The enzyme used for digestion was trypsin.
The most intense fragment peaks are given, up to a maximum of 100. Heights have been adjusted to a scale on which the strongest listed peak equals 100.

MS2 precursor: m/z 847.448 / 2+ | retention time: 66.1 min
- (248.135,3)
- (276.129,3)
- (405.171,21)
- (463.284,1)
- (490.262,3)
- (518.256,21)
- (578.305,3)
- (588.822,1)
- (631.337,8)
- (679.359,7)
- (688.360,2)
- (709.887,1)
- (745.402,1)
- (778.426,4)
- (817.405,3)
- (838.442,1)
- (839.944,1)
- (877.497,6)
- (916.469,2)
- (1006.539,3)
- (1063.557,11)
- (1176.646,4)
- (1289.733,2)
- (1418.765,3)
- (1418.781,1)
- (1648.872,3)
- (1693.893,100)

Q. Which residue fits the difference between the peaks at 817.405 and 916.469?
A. The interval measures 99.064 and matches valine (V), residue mass 99.068.

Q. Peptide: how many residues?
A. 15 amino acid residues.

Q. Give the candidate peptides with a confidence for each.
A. [Carbamidomethyl]-FAELLGEVVTDSTKK
P(correct): 90%

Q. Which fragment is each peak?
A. 248.135 a2, 276.129 b2, 405.171 b3, 463.284 y4, 490.262 a4, 518.256 b4, 578.305 y5, 588.822 y11++, 631.337 b5, 679.359 y6, 688.360 b6, 709.887 y13++, 745.402 y14++, 778.426 y7, 817.405 b7, 838.442 precursor-H2O++, 877.497 y8, 916.469 b8, 1006.539 y9, 1063.557 y10, 1176.646 y11, 1289.733 y12, 1418.781 y13, 1693.893 precursor

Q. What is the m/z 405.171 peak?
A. You are looking at b3 at m/z 405.171, which corresponds to the first 3 residues (FAE), charge 1+.